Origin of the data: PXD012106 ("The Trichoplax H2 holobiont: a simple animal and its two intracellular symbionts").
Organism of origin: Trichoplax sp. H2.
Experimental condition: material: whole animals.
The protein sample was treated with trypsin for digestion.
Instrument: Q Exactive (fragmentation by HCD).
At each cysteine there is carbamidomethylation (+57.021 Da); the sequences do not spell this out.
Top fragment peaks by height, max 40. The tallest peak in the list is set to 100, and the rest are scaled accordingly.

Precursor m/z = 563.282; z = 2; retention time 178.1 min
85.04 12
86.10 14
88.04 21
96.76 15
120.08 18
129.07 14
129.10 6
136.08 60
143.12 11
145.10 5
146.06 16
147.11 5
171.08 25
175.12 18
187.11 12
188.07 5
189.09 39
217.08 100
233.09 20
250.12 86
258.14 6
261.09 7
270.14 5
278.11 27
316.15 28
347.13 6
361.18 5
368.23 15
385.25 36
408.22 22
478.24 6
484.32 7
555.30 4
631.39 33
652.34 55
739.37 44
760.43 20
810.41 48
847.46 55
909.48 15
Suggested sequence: TDVASPFGGFK (confidence 0.99)
Molecular formula: C52H76N12O16
Calculated monoisotopic mass: 1124.5502 Da
Order not shown by the fragments: T1-D2, G8-F10
Peak identities:
  147.11 y(1)
  408.22 y(4)
  555.30 y(5)
  652.34 y(6)
  739.37 y(7)
  810.41 y(8)
  909.48 y(9)
  217.08 b(2)
  316.15 b(3)
  129.10 y(1)-H2O
  361.18 y(7)-H2O++
  189.09 a(2)
  258.14 internal-VAS
  88.04 D immonium
  120.08 F immonium
Probable co-eluting peptide: NYSEFVPLR (2+, m/z 562.79): y(1) 175.12, b(2) 278.11, y(3) 385.25, y(4) 484.32, y(5) 631.39, y(6) 760.43, y(7) 847.46